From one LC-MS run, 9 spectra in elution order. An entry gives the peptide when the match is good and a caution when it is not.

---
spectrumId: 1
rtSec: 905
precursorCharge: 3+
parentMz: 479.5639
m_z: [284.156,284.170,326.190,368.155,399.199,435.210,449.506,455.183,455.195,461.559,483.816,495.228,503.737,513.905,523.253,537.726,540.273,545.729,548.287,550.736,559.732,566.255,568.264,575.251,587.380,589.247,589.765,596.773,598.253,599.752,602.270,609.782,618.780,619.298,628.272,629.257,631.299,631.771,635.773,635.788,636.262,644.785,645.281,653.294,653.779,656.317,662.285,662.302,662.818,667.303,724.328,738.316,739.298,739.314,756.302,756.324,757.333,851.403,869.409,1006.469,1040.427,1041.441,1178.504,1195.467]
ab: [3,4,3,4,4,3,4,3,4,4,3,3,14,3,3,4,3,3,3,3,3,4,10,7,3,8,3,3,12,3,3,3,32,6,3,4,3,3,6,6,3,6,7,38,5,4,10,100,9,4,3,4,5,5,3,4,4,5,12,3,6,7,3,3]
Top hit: ISTEHLQNDDHK
Probability correct: 99%
Modified residues: none | Calculated mass: 1435.6692 Da
Assigned peaks: y2 284.170, y3 399.199, y5 628.272, y6 756.324, y7 869.409, y7²⁺ 435.210, y8 1006.469, y8²⁺ 503.737, y10²⁺ 618.780, y11²⁺ 662.302, b5 568.264, y6-H2O 738.316, y6-NH3 739.298, y7-H2O 851.403, y8-NH3²⁺ 495.228, y10-H2O²⁺ 609.782, y11-H2O²⁺ 653.294, y11-NH3²⁺ 653.779, b3-H2O 284.156, a5 540.273, TEH internal 368.155

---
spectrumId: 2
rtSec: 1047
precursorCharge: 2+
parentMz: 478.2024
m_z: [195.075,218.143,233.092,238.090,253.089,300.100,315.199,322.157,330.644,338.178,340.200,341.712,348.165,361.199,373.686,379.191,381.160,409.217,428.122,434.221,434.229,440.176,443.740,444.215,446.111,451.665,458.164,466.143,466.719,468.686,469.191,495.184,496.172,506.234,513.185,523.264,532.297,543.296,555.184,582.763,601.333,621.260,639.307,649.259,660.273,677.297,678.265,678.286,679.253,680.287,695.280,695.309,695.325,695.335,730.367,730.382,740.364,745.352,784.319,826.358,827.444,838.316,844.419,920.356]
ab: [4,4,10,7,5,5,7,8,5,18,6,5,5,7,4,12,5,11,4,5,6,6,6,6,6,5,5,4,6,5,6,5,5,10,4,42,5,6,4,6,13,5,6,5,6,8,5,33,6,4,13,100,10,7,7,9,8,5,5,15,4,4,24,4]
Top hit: EMGDNAYR
Probability correct: 98%
Modified residues: none | Calculated mass: 954.3865 Da
Assigned peaks: y2 338.178, y3 409.217, y4 523.264, y6 695.309, y6²⁺ 348.165, y7 826.358, y4-NH3 506.234, y5-NH3 621.260, y6-H2O 677.297, y6-NH3 678.286, b3-H2O 300.100, a2 233.092, precursor-H2O²⁺ 469.191

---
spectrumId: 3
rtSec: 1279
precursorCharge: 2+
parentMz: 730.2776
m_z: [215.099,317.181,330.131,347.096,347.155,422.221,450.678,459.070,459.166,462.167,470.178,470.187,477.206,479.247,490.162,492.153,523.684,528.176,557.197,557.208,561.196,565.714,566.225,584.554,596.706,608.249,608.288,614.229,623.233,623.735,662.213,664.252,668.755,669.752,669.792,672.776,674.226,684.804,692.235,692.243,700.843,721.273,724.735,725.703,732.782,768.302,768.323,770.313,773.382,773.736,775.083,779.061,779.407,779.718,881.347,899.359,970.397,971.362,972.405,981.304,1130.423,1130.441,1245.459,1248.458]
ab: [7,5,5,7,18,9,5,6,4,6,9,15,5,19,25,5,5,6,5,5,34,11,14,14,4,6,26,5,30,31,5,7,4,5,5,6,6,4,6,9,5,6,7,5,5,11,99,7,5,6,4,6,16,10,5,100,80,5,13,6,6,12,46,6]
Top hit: DVDC(cam)AMC(cam)EGSSTK
Probability correct: 99%
Modified residues: carbamidomethylation on C4 and carbamidomethylation on C7 | Calculated mass: 1458.5425 Da
Assigned peaks: y4 422.221, y5 479.247, y6 608.288, y7 768.323, y8 899.359, y9 970.397, y10 1130.423, y10²⁺ 565.714, y11 1245.459, y11²⁺ 623.233, y12²⁺ 672.776, b2 215.099, b3 330.131, b4 490.162, b5 561.196, b6 692.235, b8 981.304, y3-H2O 317.181, y8-H2O 881.347, y10-NH3²⁺ 557.208, y11-H2O²⁺ 614.229, y12-NH3²⁺ 664.252, b6-H2O 674.226, a4 462.167, precursor-H2O²⁺ 721.273, y11²⁺+i 623.735

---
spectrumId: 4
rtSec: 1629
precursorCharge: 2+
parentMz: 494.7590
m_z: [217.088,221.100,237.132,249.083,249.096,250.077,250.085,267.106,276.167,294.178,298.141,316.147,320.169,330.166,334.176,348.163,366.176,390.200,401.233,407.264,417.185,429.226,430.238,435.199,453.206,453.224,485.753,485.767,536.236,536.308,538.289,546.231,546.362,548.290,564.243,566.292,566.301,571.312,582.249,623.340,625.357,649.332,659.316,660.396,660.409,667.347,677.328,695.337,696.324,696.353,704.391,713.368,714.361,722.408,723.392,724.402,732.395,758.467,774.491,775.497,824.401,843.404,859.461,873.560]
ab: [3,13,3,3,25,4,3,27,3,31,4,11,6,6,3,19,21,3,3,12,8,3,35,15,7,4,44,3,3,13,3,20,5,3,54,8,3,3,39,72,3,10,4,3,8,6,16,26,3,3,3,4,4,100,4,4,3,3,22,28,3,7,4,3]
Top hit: DISHEIFK
Probability correct: 80%
Assigned peaks: y2 294.178, y3 407.264, y4 536.308, b3 316.147, b4 453.206, b5 582.249, b6 695.337, y2-H2O 276.167, b3-H2O 298.141, b4-H2O 435.199, b5-H2O 564.243, b6-H2O 677.328, b7-H2O 824.401, precursor-H2O²⁺ 485.753, EIF internal 390.200

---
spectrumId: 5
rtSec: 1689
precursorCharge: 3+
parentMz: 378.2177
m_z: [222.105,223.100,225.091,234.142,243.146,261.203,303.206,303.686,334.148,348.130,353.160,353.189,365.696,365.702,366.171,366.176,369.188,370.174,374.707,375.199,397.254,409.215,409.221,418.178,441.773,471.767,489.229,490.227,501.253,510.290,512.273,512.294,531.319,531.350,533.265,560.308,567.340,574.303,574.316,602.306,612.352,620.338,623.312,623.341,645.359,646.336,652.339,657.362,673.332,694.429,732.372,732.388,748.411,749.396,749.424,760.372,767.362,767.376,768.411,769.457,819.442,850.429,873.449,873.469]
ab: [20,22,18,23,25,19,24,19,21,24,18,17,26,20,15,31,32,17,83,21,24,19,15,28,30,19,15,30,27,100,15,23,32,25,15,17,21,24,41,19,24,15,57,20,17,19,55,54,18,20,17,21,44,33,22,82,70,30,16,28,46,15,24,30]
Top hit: ISLAHVDHLK
Probability correct: 95%
Modified residues: none | Calculated mass: 1131.6400 Da
Assigned peaks: y3 397.254, y4 512.273, y6 748.411, y6²⁺ 374.707, y7 819.442, y9²⁺ 510.290, b8 873.449, y6-H2O²⁺ 365.702

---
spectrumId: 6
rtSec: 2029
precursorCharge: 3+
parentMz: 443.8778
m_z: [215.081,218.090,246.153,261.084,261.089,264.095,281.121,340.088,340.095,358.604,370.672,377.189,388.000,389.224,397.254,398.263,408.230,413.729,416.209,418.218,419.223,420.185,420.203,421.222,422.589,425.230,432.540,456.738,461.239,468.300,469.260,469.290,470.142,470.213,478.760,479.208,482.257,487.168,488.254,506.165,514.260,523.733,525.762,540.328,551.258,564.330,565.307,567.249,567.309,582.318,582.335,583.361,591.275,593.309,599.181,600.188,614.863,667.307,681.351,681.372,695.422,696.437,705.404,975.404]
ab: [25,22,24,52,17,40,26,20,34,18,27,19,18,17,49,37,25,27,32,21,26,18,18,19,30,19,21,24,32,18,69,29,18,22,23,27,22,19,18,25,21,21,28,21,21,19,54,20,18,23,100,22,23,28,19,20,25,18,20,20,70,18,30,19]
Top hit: ENMEMLNAHLK
Probability correct: 98%
Modified residues: none | Calculated mass: 1328.6217 Da
Assigned peaks: y3 397.254, y4 468.300, y5 582.335, y6 695.422, y7²⁺ 413.729, y5-NH3 565.307

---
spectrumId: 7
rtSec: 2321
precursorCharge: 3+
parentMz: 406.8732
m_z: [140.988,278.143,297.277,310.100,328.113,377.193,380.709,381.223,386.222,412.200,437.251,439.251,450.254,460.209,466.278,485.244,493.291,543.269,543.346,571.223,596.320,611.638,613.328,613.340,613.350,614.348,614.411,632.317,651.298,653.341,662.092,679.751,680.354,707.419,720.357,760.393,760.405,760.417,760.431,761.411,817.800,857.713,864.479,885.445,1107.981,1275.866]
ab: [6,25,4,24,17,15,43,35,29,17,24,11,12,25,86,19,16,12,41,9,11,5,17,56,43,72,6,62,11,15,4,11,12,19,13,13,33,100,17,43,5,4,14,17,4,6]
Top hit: ETDIFFYRK
Probability correct: 98%
Modified residues: none | Calculated mass: 1217.6081 Da
Assigned peaks: y3 466.278, y4 613.350, y5 760.417, y5²⁺ 380.709, y6²⁺ 437.251, y4-NH3 596.320, b3-H2O 328.113

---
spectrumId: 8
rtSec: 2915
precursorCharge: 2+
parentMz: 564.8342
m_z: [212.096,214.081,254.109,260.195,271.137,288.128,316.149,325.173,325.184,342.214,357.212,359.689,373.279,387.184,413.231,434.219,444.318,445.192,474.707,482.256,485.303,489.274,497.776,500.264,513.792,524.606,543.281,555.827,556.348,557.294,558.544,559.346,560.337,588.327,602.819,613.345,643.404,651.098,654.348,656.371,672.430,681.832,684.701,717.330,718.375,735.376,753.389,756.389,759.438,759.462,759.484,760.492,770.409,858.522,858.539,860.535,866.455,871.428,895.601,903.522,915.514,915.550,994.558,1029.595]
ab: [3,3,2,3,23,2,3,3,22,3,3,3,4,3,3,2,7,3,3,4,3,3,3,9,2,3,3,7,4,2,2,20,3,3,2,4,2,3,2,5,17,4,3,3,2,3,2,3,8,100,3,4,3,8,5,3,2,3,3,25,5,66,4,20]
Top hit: VNGVSLDALIK
Probability correct: 99%
Modified residues: none | Calculated mass: 1127.6550 Da
Assigned peaks: y2 260.195, y3 373.279, y4 444.318, y5 559.346, y6 672.430, y7 759.462, y8 858.522, y9 915.550, y10 1029.595, b3 271.137, b8 756.389, precursor-H2O²⁺ 555.827, SLD internal 316.149, GVSL internal 357.212

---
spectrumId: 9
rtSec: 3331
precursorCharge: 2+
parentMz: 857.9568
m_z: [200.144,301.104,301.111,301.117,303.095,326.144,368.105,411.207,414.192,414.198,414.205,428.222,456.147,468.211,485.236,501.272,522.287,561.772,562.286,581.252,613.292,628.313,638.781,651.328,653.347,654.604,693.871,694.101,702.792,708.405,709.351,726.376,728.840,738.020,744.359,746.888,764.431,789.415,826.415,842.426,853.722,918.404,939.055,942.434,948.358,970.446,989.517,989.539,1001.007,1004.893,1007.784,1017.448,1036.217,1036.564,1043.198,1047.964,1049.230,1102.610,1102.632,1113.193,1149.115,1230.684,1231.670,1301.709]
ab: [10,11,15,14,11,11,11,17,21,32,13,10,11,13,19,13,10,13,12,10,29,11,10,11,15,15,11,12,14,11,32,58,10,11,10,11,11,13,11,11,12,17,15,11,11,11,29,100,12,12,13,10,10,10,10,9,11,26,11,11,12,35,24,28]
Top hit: DANIAQIPEQLEFVK
Probability correct: 90%
Modified residues: none | Calculated mass: 1713.8938 Da
Assigned peaks: y4 522.287, y8 989.539, y9 1102.610, y10 1230.684, y11 1301.709, b3 301.117, b4 414.198, b5 485.236, b6 613.292, b7 726.376, b5-NH3 468.211, b7-NH3 709.351, PEQLEF internal 744.359

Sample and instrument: The analysed material came from Candidatus Lokiarchaeum ossiferum. Digestion of the proteins employed trypsin. What were the spectra measured on? timsTOF HT.